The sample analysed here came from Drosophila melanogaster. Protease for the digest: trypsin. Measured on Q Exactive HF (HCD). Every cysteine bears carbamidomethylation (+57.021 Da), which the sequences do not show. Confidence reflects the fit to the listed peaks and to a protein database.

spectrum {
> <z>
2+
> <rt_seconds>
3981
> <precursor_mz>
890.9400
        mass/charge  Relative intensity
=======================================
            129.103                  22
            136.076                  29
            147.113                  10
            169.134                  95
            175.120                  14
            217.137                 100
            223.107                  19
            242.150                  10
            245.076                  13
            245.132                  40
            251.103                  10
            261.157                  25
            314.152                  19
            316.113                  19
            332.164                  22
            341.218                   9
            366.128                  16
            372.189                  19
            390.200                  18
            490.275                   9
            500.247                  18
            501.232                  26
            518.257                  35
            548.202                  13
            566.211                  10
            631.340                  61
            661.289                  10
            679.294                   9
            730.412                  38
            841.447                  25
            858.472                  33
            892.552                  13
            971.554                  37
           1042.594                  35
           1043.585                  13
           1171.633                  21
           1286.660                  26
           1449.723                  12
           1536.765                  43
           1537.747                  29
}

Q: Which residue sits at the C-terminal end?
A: K, that is, lysine.

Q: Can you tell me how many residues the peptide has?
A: Its length is 15 residues.

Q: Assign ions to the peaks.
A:
- 147.11: y(1)
- 261.16: y(2)
- 390.20: y(3)
- 518.26: y(4)
- 631.34: y(5)
- 730.41: y(6)
- 858.47: y(7)
- 971.55: y(8)
- 1042.59: y(9)
- 1171.63: y(10)
- 1286.66: y(11)
- 1449.72: y(12)
- 1536.77: y(13)
- 245.13: b(2)
- 332.16: b(3)
- 129.10: y(1)-H2O
- 372.19: y(3)-H2O
- 500.25: y(4)-H2O
- 501.23: y(4)-NH3
- 841.45: y(7)-NH3
- 314.15: b(3)-H2O
- 217.14: a(2)
- 223.11: int. SY-CO
- 242.15: int. LQ
- 245.08: int. DE
- 251.10: int. SY
- 316.11: int. DEA
- 341.22: int. LQV
- 366.13: int. SYD
- 136.08: imm Y

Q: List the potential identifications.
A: IMSYDEALQVLQENK, near certain

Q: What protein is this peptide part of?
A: asparagine--tRNA ligase (AsnRS-m, Q7JZR5), residues 308 to 322.